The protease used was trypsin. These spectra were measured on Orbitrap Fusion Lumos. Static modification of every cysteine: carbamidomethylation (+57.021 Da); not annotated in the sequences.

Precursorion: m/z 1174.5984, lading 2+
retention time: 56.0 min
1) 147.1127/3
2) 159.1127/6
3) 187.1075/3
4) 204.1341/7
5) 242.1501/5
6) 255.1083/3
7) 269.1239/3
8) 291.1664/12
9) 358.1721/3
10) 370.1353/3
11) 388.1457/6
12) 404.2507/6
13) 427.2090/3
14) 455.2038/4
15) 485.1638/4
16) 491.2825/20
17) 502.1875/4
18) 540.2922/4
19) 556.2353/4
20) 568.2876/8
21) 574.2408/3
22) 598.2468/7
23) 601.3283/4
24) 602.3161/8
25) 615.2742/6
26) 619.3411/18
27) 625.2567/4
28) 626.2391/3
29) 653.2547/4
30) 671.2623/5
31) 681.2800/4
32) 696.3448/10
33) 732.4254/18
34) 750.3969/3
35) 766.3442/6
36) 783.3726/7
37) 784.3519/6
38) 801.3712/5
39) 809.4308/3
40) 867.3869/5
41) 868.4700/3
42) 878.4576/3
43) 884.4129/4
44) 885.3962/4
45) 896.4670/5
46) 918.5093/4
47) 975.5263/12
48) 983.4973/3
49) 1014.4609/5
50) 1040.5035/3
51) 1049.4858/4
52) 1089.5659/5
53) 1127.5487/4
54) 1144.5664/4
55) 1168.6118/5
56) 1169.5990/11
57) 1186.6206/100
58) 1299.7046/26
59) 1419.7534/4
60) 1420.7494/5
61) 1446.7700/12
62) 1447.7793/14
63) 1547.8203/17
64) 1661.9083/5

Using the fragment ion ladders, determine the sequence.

Precursor m/z 1174.5984, charge 2+, neutral mass 2347.182 Da.

y ions, from the C-terminus, starting at water plus a proton (19.018):
y1 147.1127: +128.0949 = K
y2 204.1341: +57.0214 = G
y3 291.1664: +87.0323 = S
y4 404.2507: +113.0843 = L/I
y5 491.2825: +87.0318 = S
y6 619.3411: +128.0586 = Q
y7 732.4254: +113.0843 = L/I
y8 918.5093: +186.0839 = W
y9 975.5263: +57.0170 = G
y10 1089.5659: +114.0396 = N
y11 1186.6206: +97.0547 = P
y12 1299.7046: +113.0840 = L/I
y13 1446.7700: +147.0654 = F
y14 1547.8203: +101.0503 = T
From the last y ion to the whole peptide (MH+): 800.37 = a stretch that the mass alone does not identify

The b ladder begins at 1.007 (a proton) and is read from the N-terminus:
b2 187.1075: +186.1002 = a gap consistent with S + V
b4 358.1721: +171.0646 = a gap consistent with G + N
b6 574.2408: +216.0687 = a gap consistent with D + T, or E + S
b8 801.3712: +227.1304 = a gap consistent with A + R, or L/I + N, or Q + V
b10 1049.4858: +248.1146 = a gap consistent with F + T

That gives [186.1002][171.0646][216.0687][227.1304]TFLPNGWLQSLSGK; these steps do not settle the rest. L stands for leucine or isoleucine, which have the same mass.

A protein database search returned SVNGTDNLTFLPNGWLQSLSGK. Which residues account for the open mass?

- SV: calculated 186.100, observed 186.1002
- NG: calculated 171.064, observed 171.0646
- TD: calculated 216.075, observed 216.0687
- NL: calculated 227.127, observed 227.1304
Total: 2347.181 Da calculated, 2347.182 Da from the precursor.

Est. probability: 99%
Explained peaks: 147.1127 [y1]; 159.1127 [a2]; 187.1075 [b2]; 204.1341 [y2]; 242.1501 [internal LQ]; 269.1239 [internal PNG]; 291.1664 [y3]; 358.1721 [b4]; 388.1457 [internal NGTD]; 404.2507 [y4]; 455.2038 [internal PNGW]; 491.2825 [y5]; 556.2353 [b6-H2O]; 568.2876 [internal PNGWL]; 574.2408 [b6]; 601.3283 [y6-H2O]; 602.3161 [y6-NH3]; 619.3411 [y6]; 671.2623 [b7-NH3]; 696.3448 [internal PNGWLQ]; 732.4254 [y7]; 784.3519 [b8-NH3]; 801.3712 [b8]; 884.4129 [b9-H2O]; 885.3962 [b9-NH3]; 918.5093 [y8]; 975.5263 [y9]; 1049.4858 [b10]; 1089.5659 [y10]; 1144.5664 [b11-H2O]; 1168.6118 [y11-H2O]; 1169.5990 [y11-NH3]; 1186.6206 [y11]; 1299.7046 [y12]; 1446.7700 [y13]; 1447.7793 [y13 M+1]; 1547.8203 [y14]